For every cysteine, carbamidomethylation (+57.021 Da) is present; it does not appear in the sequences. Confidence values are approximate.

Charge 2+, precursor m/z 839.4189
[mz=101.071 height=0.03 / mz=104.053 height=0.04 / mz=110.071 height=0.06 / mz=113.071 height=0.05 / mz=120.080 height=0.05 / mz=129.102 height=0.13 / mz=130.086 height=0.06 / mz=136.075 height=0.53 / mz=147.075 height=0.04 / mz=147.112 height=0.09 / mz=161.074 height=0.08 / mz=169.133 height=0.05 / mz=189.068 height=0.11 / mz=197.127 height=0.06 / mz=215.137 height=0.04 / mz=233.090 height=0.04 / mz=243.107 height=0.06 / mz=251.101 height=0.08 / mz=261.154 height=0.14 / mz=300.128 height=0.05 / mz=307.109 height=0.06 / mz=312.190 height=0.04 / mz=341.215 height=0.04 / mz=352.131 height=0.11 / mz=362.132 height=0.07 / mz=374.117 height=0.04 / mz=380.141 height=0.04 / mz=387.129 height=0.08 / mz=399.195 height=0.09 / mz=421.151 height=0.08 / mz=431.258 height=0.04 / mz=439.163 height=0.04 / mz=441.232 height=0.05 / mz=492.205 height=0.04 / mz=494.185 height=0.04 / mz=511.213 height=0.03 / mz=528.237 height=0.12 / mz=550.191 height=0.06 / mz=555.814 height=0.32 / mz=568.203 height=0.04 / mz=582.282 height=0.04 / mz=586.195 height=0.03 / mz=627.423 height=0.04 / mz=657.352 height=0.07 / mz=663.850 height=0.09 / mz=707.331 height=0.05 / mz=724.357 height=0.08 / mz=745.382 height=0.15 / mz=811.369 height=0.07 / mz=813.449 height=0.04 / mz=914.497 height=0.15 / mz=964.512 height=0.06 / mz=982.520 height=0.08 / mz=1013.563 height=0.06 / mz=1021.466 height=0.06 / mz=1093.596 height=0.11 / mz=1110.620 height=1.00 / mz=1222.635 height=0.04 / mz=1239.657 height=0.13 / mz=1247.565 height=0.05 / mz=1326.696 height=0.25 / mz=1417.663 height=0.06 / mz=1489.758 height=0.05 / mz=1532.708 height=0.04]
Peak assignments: {"147.112": "y1", "261.154": "y2", "431.258": "y4", "657.352": "y6", "813.449": "y7", "914.497": "y8", "1013.563": "y9", "1110.620": "y10", "555.814": "y10^2+", "1239.657": "y11", "1326.696": "y12", "663.850": "y12^2+", "1489.758": "y13", "745.382": "y13^2+", "189.068": "b2", "352.131": "b3", "439.163": "b4", "568.203": "b5", "1021.466": "b9", "1247.565": "b11", "1417.663": "b13", "129.102": "y1-18", "130.086": "y1-17", "1093.596": "y10-17", "1222.635": "y11-17", "421.151": "b4-18", "550.191": "b5-18", "161.074": "a2", "169.133": "int(PV-28)", "197.127": "int(PV)", "233.090": "int(YS-18)", "251.101": "int(YS)", "362.132": "int(YSE-18)", "380.141": "int(YSE)", "104.053": "imm. M", "136.075": "imm. Y"}
Rank 1: GMYSEPVTRPEGLNK
Probability correct: 0.99
PTMs: none | Chemical formula: C72H116N20O24S | Calculated monoisotopic mass: 1676.8192 Da | Matched intensity: 75% | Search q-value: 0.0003 | Measured neutral mass: 1676.823 Da

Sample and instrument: The analysed material came from Actinia fragacea. Recorded for this sample: extract: SDT buffer protein extract, trypsin digest. Peptides were produced with trypsin as the protease. Instrument: Q Exactive HF.